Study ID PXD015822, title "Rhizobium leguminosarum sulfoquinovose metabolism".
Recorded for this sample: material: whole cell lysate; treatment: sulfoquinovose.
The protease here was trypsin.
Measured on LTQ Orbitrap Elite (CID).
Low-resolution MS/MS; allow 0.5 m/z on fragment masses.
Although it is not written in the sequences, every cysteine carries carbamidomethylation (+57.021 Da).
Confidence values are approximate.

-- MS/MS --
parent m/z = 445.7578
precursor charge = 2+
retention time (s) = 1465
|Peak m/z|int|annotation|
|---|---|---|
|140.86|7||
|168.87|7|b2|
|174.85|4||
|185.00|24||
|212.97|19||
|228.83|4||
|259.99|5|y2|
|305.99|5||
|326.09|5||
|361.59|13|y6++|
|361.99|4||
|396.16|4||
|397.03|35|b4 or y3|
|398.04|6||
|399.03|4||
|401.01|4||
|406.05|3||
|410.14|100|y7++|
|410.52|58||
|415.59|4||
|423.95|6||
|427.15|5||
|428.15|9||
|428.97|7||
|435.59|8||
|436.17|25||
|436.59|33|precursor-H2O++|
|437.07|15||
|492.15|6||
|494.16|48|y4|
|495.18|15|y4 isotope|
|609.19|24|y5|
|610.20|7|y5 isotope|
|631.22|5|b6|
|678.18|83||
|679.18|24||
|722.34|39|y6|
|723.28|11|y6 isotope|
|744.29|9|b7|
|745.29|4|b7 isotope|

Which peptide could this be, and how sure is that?
APLDPHLK - confident, 99%

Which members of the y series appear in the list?
y2, y4, y5, y6 and y7.